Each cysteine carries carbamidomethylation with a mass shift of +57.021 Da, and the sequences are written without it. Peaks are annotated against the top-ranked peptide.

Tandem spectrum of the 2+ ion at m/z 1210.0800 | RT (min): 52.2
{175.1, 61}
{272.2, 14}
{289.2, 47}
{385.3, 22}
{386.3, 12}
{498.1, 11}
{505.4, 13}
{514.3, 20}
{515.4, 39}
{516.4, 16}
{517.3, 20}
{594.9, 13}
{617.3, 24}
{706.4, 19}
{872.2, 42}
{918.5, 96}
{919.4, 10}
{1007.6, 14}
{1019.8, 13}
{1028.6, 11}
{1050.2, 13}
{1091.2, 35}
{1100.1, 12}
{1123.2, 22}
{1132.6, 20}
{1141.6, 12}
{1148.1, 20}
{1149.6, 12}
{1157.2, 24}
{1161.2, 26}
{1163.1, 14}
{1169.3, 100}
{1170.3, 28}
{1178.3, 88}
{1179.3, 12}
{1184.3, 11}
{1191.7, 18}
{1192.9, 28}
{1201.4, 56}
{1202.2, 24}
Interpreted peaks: 918.5 = b8, 175.1 = y1, 1201.4 = parent-18^2+, 289.2 = y2, 1123.2 = b20^2+, 517.3 = y4, 706.4 = b6, 272.2 = a3, 1141.6 = y10, 919.4 = b8 iso1
Shortlist: {"LGESYRPDGM(ox)RPMPIGEVENR": 0.65, "LGESYRPDGMRPM(ox)PIGEVENR": 0.20}
The fragments leave the site open.
Protein: Uncharacterized protein (SPN3US_0060, G5DEF3); Organism: Salmonella phage; Measured neutral mass: 2418.145 Da

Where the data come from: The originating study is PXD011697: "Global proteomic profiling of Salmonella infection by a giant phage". The sample analysed here came from Salmonella phage SPN3US. Sample conditions: material: cells; medium: M9CA medium with glucose. Enzymatic digestion was performed using trypsin. Acquisition was done on Orbitrap Fusion Lumos. Fragment masses are of low resolution, good to about 0.5 m/z.